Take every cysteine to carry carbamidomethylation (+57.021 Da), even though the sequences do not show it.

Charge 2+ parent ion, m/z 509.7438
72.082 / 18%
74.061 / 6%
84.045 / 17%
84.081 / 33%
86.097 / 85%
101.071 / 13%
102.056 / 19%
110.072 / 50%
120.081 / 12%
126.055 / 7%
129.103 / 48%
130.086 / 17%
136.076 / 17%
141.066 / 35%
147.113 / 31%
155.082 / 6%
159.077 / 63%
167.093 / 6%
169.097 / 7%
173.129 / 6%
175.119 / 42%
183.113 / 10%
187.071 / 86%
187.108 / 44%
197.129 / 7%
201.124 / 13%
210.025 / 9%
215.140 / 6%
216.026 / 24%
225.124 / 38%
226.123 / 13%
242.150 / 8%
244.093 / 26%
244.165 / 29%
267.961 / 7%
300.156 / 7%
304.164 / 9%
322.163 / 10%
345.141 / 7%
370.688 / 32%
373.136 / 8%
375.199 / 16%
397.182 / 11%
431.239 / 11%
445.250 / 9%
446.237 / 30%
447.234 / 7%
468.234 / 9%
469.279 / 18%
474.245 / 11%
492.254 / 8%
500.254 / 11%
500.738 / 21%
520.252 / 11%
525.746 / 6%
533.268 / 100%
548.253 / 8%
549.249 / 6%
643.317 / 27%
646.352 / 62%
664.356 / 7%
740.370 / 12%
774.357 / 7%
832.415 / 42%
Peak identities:
  175.119 y1
  304.164 y2
  375.199 y3
  446.237 y4
  533.268 y5
  646.352 y6
  832.415 y8
  187.071 b2
  244.093 b3
  373.136 b4
  159.077 a2
  345.141 a4
  500.738 p-H2O++
  173.129 internal-LS-CO
  183.113 internal-LS-H2O
  201.124 internal-LS
  300.156 internal-GQ(deam)L
  84.045 E-H2O immonium
  86.097 L/I immonium
  102.056 E immonium
Peptide matches:
* GEGQ(deam)LSAAER (prob. 99%)
Calculated mass: 1017.4727 Da
Matched intensity: 48%
Bond coverage: 8 of 9
Protein match: Elongation factor 2 (Eef2, P58252)
Species: Mus musculus
Stretches of unproven order: G1-E2

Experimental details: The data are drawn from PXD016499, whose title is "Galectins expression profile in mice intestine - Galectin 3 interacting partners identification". Taxonomy: Mus musculus. Experimental condition: strain: C57BL/6; material: jejunum enterocytes. The digest was prepared with trypsin. Fragmentation was done with HCD.